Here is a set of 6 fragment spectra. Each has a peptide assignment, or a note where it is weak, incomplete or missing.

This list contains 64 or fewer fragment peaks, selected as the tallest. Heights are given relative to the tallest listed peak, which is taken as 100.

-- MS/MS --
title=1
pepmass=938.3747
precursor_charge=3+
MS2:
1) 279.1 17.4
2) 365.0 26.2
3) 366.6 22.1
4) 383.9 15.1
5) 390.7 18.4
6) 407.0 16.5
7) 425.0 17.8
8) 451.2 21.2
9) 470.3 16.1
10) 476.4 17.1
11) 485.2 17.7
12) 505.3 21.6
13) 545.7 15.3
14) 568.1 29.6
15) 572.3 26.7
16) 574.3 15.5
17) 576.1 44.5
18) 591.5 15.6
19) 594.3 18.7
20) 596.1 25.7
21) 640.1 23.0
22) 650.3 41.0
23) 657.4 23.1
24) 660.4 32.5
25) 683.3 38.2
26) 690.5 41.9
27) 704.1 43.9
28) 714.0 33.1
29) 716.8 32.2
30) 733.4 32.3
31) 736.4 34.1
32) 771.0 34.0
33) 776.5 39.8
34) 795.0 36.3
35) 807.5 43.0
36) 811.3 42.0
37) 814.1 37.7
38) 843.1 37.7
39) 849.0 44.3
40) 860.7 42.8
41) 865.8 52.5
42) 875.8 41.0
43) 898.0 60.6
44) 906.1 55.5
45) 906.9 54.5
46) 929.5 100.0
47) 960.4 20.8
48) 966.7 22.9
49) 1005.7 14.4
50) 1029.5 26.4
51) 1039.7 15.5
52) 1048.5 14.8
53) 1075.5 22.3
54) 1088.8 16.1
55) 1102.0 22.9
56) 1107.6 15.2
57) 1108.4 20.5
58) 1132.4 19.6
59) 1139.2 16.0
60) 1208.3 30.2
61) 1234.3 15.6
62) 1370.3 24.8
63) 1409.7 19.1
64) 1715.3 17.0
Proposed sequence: SSSEDDDLDVESDFDDASINSYSVSD
ID confidence: toss-up, 40%
Identified fragments: 849.0 (b8), 771.0 (y7), 390.7 (b4), 407.0 (y4), 1139.2 (y11-H2O)

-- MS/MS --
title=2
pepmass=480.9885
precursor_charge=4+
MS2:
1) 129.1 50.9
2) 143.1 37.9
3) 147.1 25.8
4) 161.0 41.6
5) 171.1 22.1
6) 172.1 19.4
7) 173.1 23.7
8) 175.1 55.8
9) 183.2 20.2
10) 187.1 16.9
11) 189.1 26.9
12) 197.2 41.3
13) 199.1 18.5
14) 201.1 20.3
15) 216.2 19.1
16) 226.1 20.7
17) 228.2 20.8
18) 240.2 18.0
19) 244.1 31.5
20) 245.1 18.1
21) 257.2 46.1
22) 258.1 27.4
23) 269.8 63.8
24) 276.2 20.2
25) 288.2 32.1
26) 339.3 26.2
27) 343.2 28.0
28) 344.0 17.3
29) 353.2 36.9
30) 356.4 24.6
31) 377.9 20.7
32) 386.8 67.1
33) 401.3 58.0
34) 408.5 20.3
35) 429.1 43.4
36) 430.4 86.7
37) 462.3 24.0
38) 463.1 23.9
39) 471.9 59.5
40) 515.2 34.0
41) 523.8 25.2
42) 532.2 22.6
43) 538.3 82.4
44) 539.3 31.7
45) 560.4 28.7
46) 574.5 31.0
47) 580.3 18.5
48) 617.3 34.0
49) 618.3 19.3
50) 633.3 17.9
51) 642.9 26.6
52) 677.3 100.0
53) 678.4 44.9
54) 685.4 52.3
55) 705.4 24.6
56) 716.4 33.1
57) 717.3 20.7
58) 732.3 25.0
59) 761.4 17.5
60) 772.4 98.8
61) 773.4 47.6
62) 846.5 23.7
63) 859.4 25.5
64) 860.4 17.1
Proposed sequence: GGEAVC(+57.02)LYEEPVSELLR
ID confidence: very likely, 90%
PTMs: carbamidomethylation on C6
Matched intensity: 17%
Cleavages seen: 7 of 16
Residues the ladder does not order: G1-E3, A4-E9, E10-P11, S13-E14
Identified fragments: 471.9 (y8++), 401.3 (y3), 175.1 (y1), 617.3 (y5), 716.4 (y6), 288.2 (y2), 244.1 (b3), 226.1 (b3-H2O), 201.1 (y3++), 216.2 (a3)

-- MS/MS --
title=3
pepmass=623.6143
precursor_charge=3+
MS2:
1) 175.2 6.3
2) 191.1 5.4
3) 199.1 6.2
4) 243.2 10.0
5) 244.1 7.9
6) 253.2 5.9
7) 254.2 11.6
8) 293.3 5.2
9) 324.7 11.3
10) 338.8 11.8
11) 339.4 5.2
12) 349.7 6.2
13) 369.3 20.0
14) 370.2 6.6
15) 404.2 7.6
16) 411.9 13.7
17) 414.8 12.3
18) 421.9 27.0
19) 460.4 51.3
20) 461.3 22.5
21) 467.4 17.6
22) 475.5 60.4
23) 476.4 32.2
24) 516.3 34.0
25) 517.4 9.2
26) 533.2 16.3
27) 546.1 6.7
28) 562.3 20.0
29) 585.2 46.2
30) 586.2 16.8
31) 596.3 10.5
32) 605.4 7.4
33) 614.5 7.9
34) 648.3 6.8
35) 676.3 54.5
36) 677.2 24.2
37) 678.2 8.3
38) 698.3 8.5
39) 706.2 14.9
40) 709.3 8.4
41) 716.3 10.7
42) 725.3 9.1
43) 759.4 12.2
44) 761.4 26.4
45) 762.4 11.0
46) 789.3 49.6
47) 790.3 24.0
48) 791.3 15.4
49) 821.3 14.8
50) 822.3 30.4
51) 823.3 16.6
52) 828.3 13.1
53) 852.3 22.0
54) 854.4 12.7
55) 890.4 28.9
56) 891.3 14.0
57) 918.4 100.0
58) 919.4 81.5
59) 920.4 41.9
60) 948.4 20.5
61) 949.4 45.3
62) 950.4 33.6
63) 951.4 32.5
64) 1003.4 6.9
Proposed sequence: unknown

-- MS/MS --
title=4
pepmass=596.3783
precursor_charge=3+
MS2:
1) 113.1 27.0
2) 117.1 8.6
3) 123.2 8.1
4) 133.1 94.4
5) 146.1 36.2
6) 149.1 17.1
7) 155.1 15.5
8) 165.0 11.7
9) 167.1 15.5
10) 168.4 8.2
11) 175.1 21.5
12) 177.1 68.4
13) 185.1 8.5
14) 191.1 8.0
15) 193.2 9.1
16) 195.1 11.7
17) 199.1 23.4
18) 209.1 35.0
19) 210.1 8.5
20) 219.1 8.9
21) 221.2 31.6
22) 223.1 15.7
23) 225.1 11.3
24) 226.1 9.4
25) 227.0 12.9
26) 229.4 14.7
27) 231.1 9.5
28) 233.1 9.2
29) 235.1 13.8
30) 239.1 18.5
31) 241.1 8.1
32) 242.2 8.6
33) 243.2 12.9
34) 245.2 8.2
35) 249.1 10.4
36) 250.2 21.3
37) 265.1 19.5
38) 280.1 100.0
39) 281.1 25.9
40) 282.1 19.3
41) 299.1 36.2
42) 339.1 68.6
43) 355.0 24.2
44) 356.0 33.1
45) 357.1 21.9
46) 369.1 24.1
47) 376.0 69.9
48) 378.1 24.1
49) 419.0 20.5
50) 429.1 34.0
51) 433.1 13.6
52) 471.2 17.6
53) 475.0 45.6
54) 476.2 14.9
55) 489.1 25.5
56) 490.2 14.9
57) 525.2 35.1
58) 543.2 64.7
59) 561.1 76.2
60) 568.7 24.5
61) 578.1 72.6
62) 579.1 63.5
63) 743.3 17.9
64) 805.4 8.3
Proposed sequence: no peptide assigned

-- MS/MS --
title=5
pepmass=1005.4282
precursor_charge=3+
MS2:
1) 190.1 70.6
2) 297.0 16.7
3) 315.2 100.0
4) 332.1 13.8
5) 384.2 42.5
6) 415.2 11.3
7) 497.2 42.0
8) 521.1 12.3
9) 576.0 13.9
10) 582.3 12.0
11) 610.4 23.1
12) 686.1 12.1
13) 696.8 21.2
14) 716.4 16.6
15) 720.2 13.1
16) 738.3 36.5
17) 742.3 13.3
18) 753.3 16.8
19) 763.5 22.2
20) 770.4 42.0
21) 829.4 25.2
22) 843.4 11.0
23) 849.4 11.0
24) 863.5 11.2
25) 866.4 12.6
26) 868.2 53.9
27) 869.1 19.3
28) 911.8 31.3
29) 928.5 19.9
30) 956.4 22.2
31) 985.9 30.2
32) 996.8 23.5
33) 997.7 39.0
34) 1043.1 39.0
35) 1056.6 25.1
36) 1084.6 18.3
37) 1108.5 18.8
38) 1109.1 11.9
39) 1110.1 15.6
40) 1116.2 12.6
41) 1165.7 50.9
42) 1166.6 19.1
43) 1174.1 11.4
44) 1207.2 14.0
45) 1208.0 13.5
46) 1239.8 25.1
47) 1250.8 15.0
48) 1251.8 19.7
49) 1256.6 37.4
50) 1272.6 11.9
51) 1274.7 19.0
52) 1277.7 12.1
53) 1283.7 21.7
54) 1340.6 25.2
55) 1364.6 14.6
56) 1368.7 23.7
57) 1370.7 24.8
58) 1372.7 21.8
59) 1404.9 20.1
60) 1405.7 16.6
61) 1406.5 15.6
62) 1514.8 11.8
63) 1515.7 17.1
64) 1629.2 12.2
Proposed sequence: no reliable match

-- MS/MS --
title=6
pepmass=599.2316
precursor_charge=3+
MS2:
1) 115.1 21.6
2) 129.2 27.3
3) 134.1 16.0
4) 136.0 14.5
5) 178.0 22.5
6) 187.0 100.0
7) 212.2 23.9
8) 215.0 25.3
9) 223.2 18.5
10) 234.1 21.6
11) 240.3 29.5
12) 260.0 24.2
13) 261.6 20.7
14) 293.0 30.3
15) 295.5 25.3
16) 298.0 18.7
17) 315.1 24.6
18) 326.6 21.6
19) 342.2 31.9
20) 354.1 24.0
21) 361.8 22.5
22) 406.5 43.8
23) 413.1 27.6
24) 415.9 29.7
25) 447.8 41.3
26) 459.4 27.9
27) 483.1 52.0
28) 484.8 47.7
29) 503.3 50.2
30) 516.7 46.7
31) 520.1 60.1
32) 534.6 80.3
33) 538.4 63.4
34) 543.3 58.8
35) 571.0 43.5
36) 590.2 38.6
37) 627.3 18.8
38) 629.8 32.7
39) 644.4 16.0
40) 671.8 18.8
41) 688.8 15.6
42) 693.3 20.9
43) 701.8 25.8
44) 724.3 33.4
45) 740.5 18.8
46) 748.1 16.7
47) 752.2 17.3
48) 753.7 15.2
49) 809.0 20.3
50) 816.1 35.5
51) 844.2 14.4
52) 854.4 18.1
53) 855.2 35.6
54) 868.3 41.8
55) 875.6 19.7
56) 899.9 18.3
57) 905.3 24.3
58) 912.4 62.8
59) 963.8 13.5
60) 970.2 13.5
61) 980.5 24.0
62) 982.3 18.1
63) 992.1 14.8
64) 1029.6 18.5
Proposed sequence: no peptide assigned

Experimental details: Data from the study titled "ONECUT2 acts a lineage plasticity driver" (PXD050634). Sample organism: Homo sapiens. Protease: trypsin. The spectra were recorded on Orbitrap Fusion Lumos. Fragments were measured at unit resolution, so match them within 0.5 m/z.